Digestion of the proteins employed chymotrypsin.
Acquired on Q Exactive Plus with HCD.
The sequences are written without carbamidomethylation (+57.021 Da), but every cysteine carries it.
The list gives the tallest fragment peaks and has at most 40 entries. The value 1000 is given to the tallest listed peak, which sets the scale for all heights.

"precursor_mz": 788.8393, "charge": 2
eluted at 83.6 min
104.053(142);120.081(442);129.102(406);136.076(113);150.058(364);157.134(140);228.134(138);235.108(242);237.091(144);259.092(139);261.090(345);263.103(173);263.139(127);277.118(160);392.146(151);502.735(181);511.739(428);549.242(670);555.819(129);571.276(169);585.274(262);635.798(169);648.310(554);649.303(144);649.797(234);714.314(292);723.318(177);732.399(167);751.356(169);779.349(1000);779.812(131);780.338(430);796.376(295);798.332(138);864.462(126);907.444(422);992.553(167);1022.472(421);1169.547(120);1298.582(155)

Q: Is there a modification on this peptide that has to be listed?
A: No, none.

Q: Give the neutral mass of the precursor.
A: Neutral mass = 2 × (m/z − 1.00728) = 1575.664 Da.

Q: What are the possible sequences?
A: RNYDVMKDFEEM, firm, 99%

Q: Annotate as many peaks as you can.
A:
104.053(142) [imm. M];120.081(442) [imm. F];129.102(406) [unknown];136.076(113) [imm. Y];150.058(364) [y1];157.134(140) [unknown];228.134(138) [unknown];235.108(242) [int. DF-28];237.091(144) [unknown];259.092(139) [int. EE];261.090(345) [y2-18];263.103(173) [int. DF];263.139(127) [unknown];277.118(160) [int. FE];392.146(151) [int. DFE];502.735(181) [b8-18^2+];511.739(428) [b8^2+];549.242(670) [b4];555.819(129) [unknown];571.276(169) [unknown];585.274(262) [b9^2+];635.798(169) [unknown];648.310(554) [b5];649.303(144) [unknown];649.797(234) [b10^2+];714.314(292) [b11^2+];723.318(177) [unknown];732.399(167) [unknown];751.356(169) [a6];779.349(1000) [b6];779.812(131) [unknown];780.338(430) [unknown];796.376(295) [unknown];798.332(138) [y6];864.462(126) [unknown];907.444(422) [b7];992.553(167) [unknown];1022.472(421) [b8];1169.547(120) [b9];1298.582(155) [b10]

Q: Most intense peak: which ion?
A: The ion at m/z 779.349 is b6, corresponding to the first 6 residues (RNYDVM), charge 1+.

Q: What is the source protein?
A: Cytochrome c oxidase subunit 6C (COX6C, P09669), residues 54 to 65.

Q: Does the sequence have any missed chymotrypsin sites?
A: The number of missed sites is 2: after Y3 and F9.

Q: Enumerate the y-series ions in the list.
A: y1 and y6.